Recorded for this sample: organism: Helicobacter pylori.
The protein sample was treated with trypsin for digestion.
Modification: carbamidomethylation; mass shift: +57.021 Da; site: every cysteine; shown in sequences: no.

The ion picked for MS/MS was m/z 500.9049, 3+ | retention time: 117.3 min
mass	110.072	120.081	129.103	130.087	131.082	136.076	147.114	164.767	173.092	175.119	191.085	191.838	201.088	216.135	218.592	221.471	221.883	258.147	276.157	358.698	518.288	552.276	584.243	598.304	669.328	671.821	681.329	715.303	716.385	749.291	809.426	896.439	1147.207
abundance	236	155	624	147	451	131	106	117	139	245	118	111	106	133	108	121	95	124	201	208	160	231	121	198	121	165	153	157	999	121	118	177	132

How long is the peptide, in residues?
Residues: 13.

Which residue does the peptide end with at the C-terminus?
Arginine, R.

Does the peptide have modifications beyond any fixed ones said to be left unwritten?
Yes. What should be reported: oxidation on M3.

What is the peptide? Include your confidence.
ASM(+15.99)AEVSKEDYVR - 0.99

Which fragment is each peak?
175.12 y1 +R, 552.28 y4 +DYV, 681.33 y5 +E, 809.43 y6 +K, 896.44 y7 +S, 598.30 y10^2 +AEV, 671.82 y11^2 +M(+15.99), 131.08 a2, 136.08 immonium Y

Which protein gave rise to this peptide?
Dipeptide ABC transporter permease DppB (dppB, A0A1Q2TS62, Helicobacter pylori), residues 222 to 234; number of other genes with the same peptide: 15.

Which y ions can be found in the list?
y1, y4, y5, y6, y7, y10 and y11.